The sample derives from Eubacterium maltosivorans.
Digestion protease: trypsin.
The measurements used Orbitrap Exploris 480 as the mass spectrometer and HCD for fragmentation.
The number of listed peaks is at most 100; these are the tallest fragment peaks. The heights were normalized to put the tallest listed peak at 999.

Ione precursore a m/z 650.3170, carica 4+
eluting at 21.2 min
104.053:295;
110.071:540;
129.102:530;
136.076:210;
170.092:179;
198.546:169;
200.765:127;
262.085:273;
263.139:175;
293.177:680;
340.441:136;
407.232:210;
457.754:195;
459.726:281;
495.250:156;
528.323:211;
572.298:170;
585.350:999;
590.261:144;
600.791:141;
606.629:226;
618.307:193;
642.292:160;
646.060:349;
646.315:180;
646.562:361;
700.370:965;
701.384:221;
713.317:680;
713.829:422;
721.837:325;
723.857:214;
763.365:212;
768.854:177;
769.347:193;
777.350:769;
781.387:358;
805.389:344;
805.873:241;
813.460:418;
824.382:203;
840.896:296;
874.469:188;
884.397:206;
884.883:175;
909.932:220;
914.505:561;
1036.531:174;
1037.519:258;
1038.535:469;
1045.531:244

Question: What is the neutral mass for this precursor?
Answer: M = (m/z − 1.00728) × 4 = 2597.239 Da.

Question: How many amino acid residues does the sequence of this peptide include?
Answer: Residue count: 23.

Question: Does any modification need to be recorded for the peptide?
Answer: No.

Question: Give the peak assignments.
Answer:
y4	528.323
y5	585.350
y5²⁺	293.177
y6	700.370
y7	813.460
y7²⁺	407.232
y8	914.505
y8²⁺	457.754
y9	1045.531
y13²⁺	723.857
y14²⁺	805.389
y15²⁺	840.896
y16³⁺	606.629
b7	781.387
b8²⁺	459.726
b9²⁺	495.250
b13²⁺	713.317
b14²⁺	777.350
y1-H2O	129.102
b11-H2O²⁺	618.307
b14-NH3²⁺	768.854
b16-H2O²⁺	884.397
b16-NH3²⁺	884.883
p-NH3⁴⁺	646.060
imm M	104.053
imm H	110.071
imm Y	136.076
p-NH3⁴⁺ M+1	646.315
p-NH3⁴⁺ M+2	646.562

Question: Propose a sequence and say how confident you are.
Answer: KGYMTTVHAYTGDQMTLDGPQRK
ID confidence: 0.99